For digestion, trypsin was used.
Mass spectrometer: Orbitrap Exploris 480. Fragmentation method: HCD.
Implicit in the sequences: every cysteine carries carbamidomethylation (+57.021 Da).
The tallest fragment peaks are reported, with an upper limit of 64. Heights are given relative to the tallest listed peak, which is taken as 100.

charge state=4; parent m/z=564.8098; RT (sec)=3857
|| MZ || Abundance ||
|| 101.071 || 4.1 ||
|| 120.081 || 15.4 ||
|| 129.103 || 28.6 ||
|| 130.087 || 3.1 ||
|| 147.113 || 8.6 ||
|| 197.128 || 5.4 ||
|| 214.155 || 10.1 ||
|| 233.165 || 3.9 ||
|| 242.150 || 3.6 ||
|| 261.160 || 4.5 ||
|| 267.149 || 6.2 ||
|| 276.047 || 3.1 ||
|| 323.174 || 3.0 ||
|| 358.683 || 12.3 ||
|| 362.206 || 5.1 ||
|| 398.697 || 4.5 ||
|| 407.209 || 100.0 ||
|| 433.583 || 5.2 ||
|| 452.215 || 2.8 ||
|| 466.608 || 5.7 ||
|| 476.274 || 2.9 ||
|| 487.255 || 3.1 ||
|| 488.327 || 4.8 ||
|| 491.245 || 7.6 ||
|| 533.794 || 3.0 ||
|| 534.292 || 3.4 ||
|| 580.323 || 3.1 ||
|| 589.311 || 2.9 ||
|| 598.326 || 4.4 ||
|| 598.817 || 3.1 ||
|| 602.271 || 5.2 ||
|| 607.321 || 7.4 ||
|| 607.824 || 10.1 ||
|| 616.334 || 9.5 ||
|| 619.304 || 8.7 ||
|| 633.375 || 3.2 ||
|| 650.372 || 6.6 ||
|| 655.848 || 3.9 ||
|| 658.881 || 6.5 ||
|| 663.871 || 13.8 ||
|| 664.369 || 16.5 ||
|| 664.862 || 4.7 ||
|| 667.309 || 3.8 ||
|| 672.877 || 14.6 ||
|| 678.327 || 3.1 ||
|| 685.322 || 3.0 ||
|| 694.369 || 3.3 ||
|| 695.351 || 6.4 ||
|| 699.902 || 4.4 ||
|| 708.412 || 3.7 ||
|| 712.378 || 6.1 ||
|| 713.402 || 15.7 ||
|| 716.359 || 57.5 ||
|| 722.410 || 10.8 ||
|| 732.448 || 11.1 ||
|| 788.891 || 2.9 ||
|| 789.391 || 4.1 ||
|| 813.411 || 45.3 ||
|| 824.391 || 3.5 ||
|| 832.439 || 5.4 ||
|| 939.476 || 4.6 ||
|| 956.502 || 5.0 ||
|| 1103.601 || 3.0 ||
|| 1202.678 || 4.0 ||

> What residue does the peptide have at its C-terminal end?
K = lysine.

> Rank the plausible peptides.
{"QIKNNNPFKFLVPPQESQK": "confident, 99%"}

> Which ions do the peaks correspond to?
101.071 is a(1), 120.081 is imm. F, 129.103 is y(1)-H2O, 130.087 is y(1)-NH3, 147.113 is y(1), 197.128 is VP internal, 214.155 is a(2), 233.165 is FL-CO internal, 242.150 is b(2), 261.160 is FL internal, 323.174 is PPQ internal, 358.683 is y(6)++, 362.206 is y(3), 398.697 is y(7)-NH3++, 407.209 is y(7)++, 452.215 is PPQE internal, 488.327 is KFLV internal, 491.245 is y(4), 533.794 is b(9)-H2O++, 534.292 is b(9)-H2O++ iso1, 580.323 is b(5)-H2O, 598.326 is b(5), 607.824 is b(10)-NH3++, 616.334 is b(10)++, 619.304 is y(5), 633.375 is PFKFL internal, 663.871 is b(11)-H2O++, 664.369 is b(11)-NH3++, 667.309 is PPQESQ internal, 672.877 is b(11)++, 694.369 is b(6)-H2O, 695.351 is b(6)-NH3, 712.378 is b(6), 713.402 is b(12)-H2O++, 716.359 is y(6), 722.410 is b(12)++, 732.448 is PFKFLV internal, 813.411 is y(7), 939.476 is b(8)-NH3, 956.502 is b(8)

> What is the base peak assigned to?
You are looking at y(7)++ at m/z 407.209, which corresponds to the last 7 residues (PPQESQK), charge 2+.

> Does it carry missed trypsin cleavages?
The enzyme failed to cut after K3 and K9, giving a count of 2.